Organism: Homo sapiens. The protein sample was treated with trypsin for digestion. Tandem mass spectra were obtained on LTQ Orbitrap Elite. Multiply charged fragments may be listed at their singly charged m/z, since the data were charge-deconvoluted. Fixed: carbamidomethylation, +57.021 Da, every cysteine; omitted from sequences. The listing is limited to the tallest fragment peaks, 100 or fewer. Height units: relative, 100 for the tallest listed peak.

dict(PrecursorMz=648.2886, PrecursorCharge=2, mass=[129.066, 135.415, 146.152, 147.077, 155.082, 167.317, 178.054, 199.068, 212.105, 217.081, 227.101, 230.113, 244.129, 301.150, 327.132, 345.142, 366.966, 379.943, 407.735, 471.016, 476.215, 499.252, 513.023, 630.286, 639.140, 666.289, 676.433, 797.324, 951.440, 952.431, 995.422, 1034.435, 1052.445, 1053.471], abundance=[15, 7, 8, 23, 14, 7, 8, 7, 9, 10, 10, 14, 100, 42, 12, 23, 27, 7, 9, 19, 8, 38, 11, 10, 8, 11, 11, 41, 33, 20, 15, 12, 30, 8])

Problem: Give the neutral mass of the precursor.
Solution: It is 1294.563 Da, since (m/z − 1.00728) × 2 gives that value.

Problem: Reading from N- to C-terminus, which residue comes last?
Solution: Glutamine [Q].

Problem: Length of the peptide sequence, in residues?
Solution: 13 residues in total.

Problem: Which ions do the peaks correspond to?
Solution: 244.129: y2, 301.150: y3, 797.324: b8, 499.252: y5, 951.440: y9, 1052.445: b11, 147.077: y1, 345.142: b4, 129.066: b2, 995.422: b10, 155.082: int(GP), 230.113: b3, 1034.435: b11-18, 327.132: b4-18, 666.289: b7, 630.286: y6, 227.101: y2-17, 217.081: int(TD), 212.105: b3-18, 476.215: y9^2

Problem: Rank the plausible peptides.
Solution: AGTDPSHMPTGPQ
Estimated confidence: 0.99